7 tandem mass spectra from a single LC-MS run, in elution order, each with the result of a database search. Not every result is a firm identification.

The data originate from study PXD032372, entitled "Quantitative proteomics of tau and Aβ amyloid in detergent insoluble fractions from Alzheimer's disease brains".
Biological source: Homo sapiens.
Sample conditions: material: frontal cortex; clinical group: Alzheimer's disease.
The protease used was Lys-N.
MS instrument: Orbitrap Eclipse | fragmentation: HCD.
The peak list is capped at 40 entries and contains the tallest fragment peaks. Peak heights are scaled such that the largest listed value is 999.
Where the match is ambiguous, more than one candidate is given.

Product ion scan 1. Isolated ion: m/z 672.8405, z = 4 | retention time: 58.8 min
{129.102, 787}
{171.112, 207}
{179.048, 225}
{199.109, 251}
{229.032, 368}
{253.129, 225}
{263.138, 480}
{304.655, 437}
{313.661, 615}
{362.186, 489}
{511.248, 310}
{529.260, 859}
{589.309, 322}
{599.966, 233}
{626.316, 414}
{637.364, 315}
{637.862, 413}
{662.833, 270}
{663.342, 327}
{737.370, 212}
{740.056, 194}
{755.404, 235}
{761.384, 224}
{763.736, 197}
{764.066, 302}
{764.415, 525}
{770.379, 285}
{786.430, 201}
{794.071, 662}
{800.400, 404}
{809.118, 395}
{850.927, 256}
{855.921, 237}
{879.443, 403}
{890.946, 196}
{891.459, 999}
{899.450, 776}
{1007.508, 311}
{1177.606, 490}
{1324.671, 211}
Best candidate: KEPSSPPPAPTSSTFGLQDGNLRAPH
Estimated probability: 90%
Modifications: none; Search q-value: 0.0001; Order not shown by the fragments: K1-S5, P8-A9, S12-T14, G16-L17, G20-A24, P25-H26
Peak identities:
internal GL	171.11
internal PT	199.11
y2	253.13
b6-18^2	304.66
b6^2	313.66
b7^2	362.19
b5-18	511.25
b5	529.26
y11^2	589.31
y17^3	599.97
b6	626.32
y12^2	662.83
y7	764.42
y15^2	800.40
y16^2	850.93
y8	879.44
y17-17^2	890.95
b9	891.46
y17^2	899.45
y9	1007.51
y11	1177.61
y12	1324.67

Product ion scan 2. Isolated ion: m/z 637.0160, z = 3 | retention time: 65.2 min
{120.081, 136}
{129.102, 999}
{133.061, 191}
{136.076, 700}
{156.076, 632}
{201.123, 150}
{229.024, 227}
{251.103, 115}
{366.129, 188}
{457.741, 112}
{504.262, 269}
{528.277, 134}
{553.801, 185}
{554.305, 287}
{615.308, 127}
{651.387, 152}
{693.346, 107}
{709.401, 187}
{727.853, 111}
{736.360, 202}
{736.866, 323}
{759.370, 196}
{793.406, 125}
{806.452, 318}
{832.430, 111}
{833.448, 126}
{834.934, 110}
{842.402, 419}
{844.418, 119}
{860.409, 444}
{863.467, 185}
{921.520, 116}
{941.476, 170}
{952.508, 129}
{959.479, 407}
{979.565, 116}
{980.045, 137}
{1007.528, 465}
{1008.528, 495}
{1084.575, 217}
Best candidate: KLSPYVHYTFRVTAIN
Estimated probability: 60%
Peak identities:
imm(F)	120.08
y1	133.06
imm(Y)	136.08
y8	921.52
y9	1084.58

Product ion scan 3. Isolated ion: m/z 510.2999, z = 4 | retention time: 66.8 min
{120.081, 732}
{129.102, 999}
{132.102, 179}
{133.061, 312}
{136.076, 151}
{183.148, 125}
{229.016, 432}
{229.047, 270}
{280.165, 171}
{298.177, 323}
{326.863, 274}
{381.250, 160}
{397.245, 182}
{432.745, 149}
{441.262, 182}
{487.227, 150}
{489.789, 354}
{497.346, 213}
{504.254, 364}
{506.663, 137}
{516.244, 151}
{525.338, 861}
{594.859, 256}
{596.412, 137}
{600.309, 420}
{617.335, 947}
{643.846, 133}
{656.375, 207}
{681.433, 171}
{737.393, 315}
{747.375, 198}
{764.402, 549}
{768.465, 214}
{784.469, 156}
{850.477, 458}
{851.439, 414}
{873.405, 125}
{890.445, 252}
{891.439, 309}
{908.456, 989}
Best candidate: KKGGDGIKPPPIIGRFGTSL
Estimated probability: 90%
Modifications: none; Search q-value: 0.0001; Order not shown by the fragments: G3-I7, P11-I12, G14-S19
Peak identities:
imm(F)	120.08
b2^2	129.10
y1	132.10
b10^3	326.86
internal PIIG	381.25
b9-17^2	432.75
b9^2	441.26
b10^2	489.79
b12^2	594.86
b7	656.38
y7	737.39
b8	784.47
y8	850.48
Probably co-isolated: KVPSLVGSFIRSQN, 3+, precursor 511.29. Ions: y1 133.06, y4 504.25, b5 525.34, y5 617.34, b7 681.43, y6 764.40, b8 768.47, y7 851.44, y8 908.46

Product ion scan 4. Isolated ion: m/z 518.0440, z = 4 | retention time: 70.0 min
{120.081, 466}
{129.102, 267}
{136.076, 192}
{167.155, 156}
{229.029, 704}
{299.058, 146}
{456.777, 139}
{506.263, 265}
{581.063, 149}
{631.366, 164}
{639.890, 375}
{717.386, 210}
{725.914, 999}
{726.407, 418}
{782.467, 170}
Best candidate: KYDVIGDQEHLRLLLRT
Estimated probability: 60%
Peak identities:
imm(Y)	136.08
b4	506.26
y10-17^2	631.37
y10^2	639.89
y12-17^2	717.39
y12^2	725.91
y13^2	782.47

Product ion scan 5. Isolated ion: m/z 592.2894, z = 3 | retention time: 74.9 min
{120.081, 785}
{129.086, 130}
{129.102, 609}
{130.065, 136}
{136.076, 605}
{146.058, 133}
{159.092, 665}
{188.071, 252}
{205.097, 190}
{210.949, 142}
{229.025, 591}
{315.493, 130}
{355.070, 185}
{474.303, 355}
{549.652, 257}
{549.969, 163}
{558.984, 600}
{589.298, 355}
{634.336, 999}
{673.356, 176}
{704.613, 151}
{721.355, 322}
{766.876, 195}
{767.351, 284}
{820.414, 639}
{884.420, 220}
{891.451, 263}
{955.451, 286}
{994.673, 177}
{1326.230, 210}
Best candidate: KSTQFEYAWC[+57.0215]LVRS
Estimated probability: 90%
Modifications: carbamidomethylation on C10; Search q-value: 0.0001; Order not shown by the fragments: K1-T3, Q4-E6, L11-S14
Peak identities:
imm(F)	120.08
imm(Y)	136.08
b3^2	159.09
y4	474.30
y5	634.34
b6	721.36
y6	820.41
b7	884.42
y7	891.45
b8	955.45

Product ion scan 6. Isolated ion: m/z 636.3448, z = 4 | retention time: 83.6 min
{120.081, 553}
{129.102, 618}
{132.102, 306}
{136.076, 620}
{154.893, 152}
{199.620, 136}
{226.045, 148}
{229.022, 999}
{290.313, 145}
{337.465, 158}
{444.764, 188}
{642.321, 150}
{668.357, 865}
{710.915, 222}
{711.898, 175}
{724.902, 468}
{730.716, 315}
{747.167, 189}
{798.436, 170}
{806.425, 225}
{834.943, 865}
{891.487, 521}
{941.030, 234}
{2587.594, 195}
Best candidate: KNLRVGSHITGGDIYGIVSENSLI
Estimated probability: 90%
Modifications: none; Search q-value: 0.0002; Order not shown by the fragments: K1-D13, S19-L23
Peak identities:
y1	132.10
imm(Y)	136.08
b13^2	668.36
b14^2	724.90
b15^2	806.43
b16^2	834.94
b17^2	891.49
b18^2	941.03

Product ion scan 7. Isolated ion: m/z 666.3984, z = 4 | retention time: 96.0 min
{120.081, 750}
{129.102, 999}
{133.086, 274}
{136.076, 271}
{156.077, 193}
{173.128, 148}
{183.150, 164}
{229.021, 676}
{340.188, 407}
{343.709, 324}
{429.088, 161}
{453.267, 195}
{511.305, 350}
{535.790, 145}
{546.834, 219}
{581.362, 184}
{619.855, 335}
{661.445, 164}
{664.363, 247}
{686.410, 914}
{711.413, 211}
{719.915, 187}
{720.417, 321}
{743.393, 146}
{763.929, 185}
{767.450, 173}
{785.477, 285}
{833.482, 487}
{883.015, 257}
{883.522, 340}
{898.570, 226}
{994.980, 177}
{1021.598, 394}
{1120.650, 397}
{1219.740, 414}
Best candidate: KIKPSTLQVENISIGGVLVPLELKS
Estimated probability: 90%
Modifications: none; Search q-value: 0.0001; Order not shown by the fragments: K1-N11, I12-S13, I14-G16, P20-S25
Peak identities:
internal PLE	340.19
y6^2	343.71
b11^2	619.86
y6	686.41
b13-17^2	711.41
b13^2	719.92
b13^2 iso1	720.42
b14-18^2	767.45
y7	785.48
b16^2	833.48
b17^2	883.02
b17^2 iso1	883.52
y8	898.57